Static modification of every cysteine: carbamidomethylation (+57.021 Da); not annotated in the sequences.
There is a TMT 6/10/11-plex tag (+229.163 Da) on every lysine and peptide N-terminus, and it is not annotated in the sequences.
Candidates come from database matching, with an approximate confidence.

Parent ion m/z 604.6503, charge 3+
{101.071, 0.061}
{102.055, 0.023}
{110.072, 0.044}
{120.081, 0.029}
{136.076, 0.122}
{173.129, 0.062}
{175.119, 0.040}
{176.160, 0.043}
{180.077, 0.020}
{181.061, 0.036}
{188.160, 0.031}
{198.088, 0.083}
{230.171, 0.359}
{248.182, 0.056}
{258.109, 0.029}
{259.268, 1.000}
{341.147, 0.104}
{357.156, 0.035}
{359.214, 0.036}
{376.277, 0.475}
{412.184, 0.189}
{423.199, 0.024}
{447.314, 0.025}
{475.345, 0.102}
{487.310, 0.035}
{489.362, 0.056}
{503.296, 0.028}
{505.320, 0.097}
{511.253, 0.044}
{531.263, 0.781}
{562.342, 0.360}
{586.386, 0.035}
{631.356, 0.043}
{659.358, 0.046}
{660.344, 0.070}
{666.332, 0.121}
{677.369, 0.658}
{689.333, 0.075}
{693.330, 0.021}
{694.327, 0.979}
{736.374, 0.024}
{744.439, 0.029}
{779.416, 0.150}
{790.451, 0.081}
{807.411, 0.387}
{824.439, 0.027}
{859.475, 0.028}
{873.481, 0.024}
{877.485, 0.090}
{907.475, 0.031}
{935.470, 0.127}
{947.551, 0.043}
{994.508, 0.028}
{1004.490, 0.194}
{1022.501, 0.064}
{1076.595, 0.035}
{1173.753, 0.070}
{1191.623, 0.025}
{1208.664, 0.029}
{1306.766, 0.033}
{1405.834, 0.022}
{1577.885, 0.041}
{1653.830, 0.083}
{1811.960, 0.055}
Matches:
* EGDYIQSIN(deam)GEK: confident, 99%
PTMs: deamidation on N9; Theoretical neutral mass: 1810.9355 Da; Precursor error: -3.5 ppm; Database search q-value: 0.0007; Protein match: Regulator of sigma-W protease RasP (rasP, O31754); Organism: Bacillus subtilis
Fragment annotation:
ion	m/z
b4	694.327
b3	531.263
y4	677.369
y1	376.277
b5	807.411
y3	562.342
cleaved tag	230.171
b7-H2O	1004.490
a5	779.416
b6	935.470
immonium Y	136.076
a4	666.332
y2	505.320
y6	877.485
y5	790.451
y4-NH3	660.344
b7	1022.501
immonium Q	101.071
p	1811.960
y4-H2O	659.358
b1	359.214
y2-H2O	487.310
a6	907.475
y6-H2O	859.475
a7	994.508
immonium E	102.055

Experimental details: The sample under study is from Bacillus subtilis PY79. Experimental condition: strain: PY79; material: mature spores; extract: high pH reversed-phase peptide fraction; fraction: 1. The digesting enzyme was trypsin. Measurements were performed with Orbitrap Fusion as the instrument.